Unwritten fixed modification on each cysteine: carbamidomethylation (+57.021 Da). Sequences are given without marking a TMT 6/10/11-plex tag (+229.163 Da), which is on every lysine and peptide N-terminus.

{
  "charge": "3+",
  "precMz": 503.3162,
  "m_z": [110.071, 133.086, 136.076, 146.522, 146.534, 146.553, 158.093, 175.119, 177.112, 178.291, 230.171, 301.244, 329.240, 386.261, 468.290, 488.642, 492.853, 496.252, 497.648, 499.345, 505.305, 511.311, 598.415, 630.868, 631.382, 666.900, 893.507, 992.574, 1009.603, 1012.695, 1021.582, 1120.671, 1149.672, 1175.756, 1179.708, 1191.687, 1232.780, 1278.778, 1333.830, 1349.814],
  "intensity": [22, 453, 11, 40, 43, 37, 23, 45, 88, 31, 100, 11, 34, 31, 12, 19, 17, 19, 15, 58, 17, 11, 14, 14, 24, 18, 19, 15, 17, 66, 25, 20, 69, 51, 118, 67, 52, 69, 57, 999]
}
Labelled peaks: immonium Y (136.076), y1-NH3 (158.093), y1 (175.119), tag ion (230.171), a1 (301.244), b1 (329.240), b2 (386.261), y4 (496.252), precursor-NH3+++ (497.648), b3 (499.345), y7++ (505.305), b4 (598.415), y6-NH3 (893.507), y7-NH3 (992.574), y7 (1009.603), b6 (1012.695), b7 (1175.756), y9 (1179.708), b8 (1232.780), b9 (1333.830)
Proposed peptides:
* VGIVGKYGTR, 99%
Elemental formula: C63[13C]8H120N16[15N]2O17
Theoretical neutral mass: 1506.9288 Da
Precursor error: -1.3 ppm
Backbone bonds with an ion: 8 of 9
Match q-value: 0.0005
Protein: Large ribosomal subunit protein eL43 (Rpl37a, P61514)
Residues: 8-17
Protein's organism: Mus musculus
Observed mass: 1506.927 Da
Order not fixed by the main ion series: G5-K6

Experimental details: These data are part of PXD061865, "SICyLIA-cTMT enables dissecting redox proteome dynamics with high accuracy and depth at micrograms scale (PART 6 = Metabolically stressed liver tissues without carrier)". The sample was prepared from Mus musculus. Sample conditions: strain: C57BL/6J background; material: liver; tmt channels: wild type and ob/ob mouse livers. The protease used was trypsin. The instrument in this experiment was Orbitrap Fusion Lumos. Fragment peaks have been charge-reduced to 1+ wherever their charge could be determined.